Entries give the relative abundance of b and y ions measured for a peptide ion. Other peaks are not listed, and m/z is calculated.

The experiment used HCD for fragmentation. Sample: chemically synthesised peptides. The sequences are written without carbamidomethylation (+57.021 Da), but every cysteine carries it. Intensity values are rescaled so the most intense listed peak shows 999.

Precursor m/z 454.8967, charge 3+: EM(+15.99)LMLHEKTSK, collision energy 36
147.113	439	y1
234.145	340	y2
277.085	64	b2
335.193	373	y3
365.198	999	y6 2+
421.740	462	y7 2+
463.287	394	y4
487.260	543	y8 2+
543.802	292	y9 2+
565.273	45	b9 2+
592.330	756	y5
729.389	775	y6
842.473	476	y7
973.514	113	y8

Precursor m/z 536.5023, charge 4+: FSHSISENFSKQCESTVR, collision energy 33
175.119	314	y1
188.121	23	y3 2+
231.637	24	y4 2+
235.108	51	b2
274.187	183	y2
330.161	54	b6 2+
372.167	210	b3
375.235	330	y3
376.174	27	y6 2+
394.682	43	b7 2+
414.536	23	y10 3+
422.203	20	b11 3+
440.203	20	y7 2+
451.704	49	b8 2+
459.199	329	b4
462.267	999	y4
504.251	391	y8 2+
547.767	893	y9 2+
572.283	172	b5
591.310	282	y5
621.301	564	y10 2+
632.801	31	b11 2+
659.315	184	b6
678.322	325	y11 2+
696.831	36	b12 2+
742.844	28	y12 2+
751.340	460	y6
786.360	65	y13 2+
788.357	145	b7
879.399	467	y7
886.418	30	y15 2+
902.400	175	b8
1007.494	43	y8
1094.526	56	y9

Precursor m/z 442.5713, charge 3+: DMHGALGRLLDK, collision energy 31
147.113	683	y1
247.075	53	b2
262.140	163	y2
351.219	60	y6 2+
375.224	66	y3
384.134	302	b3
407.761	179	y7 2+
419.703	123	b8 2+
441.155	59	b4
471.790	999	y9 2+
488.308	47	y4
512.192	77	b5
532.787	150	b10 2+
540.320	951	y10 2+
590.301	393	b11 2+
625.276	25	b6
701.430	193	y6
885.552	60	y8
942.573	168	y9

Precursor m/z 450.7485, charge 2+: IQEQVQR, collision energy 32
175.119	137	y1
242.150	175	b2
303.178	125	y2
371.193	27	b3
402.246	136	y3
530.305	221	y4
659.347	999	y5
787.406	362	y6

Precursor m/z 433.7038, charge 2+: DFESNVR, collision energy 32
175.119	151	y1
263.103	117	b2
274.187	50	y2
388.230	55	y3
392.145	6	b3
475.262	658	y4
604.305	999	y5
751.373	7	y6

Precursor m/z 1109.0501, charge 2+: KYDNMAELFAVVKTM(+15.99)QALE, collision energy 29
407.193	515	b3
460.240	166	y4
607.276	179	y5
652.276	299	b5
708.323	199	y6
723.313	570	b6
805.916	184	b14 2+
836.418	929	y7
852.356	571	b7
935.487	744	y8
943.463	258	b16 2+
965.440	999	b8
978.982	385	b17 2+
1034.555	428	y9
1035.524	954	b18 2+
1105.592	685	y10
1112.508	947	b9
1183.545	689	b10
1252.661	369	y11
1282.614	899	b11
1381.682	694	b12